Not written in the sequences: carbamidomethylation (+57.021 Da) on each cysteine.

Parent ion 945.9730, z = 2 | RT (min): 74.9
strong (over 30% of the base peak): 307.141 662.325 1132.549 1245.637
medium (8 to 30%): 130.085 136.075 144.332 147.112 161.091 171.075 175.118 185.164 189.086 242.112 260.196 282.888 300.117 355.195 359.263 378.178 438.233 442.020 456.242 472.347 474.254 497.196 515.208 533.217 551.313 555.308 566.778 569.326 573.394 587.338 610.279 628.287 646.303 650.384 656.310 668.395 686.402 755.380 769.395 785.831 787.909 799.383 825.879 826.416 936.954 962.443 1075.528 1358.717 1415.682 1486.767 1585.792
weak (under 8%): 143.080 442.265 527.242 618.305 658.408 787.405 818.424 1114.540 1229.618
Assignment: TSESGALIGLYHGQVACK [almost certain]
Formula: C81H131N23O27S
Monoisotopic mass: 1889.9305 Da
Explained intensity: 57%
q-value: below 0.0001
Source protein: Trifunctional enzyme subunit alpha, mitochondrial (HADHA, A0A671Z208)
Measured neutral mass: 1889.931 Da
Fragment matches: 147.11 -> y1, 307.14 -> y2, 378.18 -> y3, 662.33 -> y6, 799.38 -> y7, 962.44 -> y8, 1075.53 -> y9, 1132.55 -> y10, 566.78 -> y10++, 1245.64 -> y11, 1358.72 -> y12, 1486.77 -> y14, 787.41 -> y15++, 189.09 -> b2, 533.22 -> b6, 646.30 -> b7, 1229.62 -> b12, 130.09 -> y1-NH3, 171.08 -> b2-H2O, 300.12 -> b3-H2O, 515.21 -> b6-H2O, 628.29 -> b7-H2O, 161.09 -> a2, 618.31 -> a7, 936.95 -> precursor-H2O++, 136.08 -> imm Y, 787.91 -> y15++ iso1

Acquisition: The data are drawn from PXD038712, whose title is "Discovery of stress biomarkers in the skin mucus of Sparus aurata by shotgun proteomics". The sample derives from Sparus aurata. Sample conditions: material: skin mucus; treatment: hypoxia. The peptides come from proteins digested with trypsin. The instrument used was Q Exactive.